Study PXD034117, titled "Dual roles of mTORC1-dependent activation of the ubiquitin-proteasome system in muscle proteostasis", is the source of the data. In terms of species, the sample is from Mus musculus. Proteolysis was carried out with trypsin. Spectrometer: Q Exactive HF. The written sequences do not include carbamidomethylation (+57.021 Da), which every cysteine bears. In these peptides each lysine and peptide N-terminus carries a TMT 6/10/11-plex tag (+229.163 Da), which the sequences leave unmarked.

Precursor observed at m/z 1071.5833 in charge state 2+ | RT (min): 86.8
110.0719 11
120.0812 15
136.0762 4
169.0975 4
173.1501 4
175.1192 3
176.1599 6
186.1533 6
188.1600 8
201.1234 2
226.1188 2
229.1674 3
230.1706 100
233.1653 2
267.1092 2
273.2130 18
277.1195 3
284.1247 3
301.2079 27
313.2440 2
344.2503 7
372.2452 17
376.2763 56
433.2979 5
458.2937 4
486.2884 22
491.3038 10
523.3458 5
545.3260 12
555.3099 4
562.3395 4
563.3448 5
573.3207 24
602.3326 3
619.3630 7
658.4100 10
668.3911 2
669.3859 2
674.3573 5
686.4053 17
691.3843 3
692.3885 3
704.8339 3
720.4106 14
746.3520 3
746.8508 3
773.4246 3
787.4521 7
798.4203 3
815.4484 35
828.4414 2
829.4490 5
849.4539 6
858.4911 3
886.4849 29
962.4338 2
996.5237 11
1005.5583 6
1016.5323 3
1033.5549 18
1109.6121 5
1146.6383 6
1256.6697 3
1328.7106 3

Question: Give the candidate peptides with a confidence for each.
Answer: AANSLEAFIFETQDK
Est. probability: 0.99
Alternatives: none

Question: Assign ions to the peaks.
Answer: imm. F at 120.0812; SL internal at 201.1234; tag ion at 230.1706; a1 at 273.2130; FE internal at 277.1195; b1 at 301.2079; a2 at 344.2503; b2 at 372.2452; y1 at 376.2763; a3 at 458.2937; b3 at 486.2884; y2 at 491.3038; a4 at 545.3260; y7²⁺ at 555.3099; b4 at 573.3207; y3-NH3 at 602.3326; y3 at 619.3630; a5 at 658.4100; b5-H2O at 668.3911; b5 at 686.4053; y4 at 720.4106; a6 at 787.4521; b6-NH3 at 798.4203; b6 at 815.4484; y5 at 849.4539; a7 at 858.4911; b7 at 886.4849; y6 at 996.5237; a8 at 1005.5583; b8-NH3 at 1016.5323; b8 at 1033.5549; y7 at 1109.6121; b9 at 1146.6383; y8 at 1256.6697

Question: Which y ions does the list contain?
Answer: y1, y2, y3, y4, y5, y6, y7 and y8.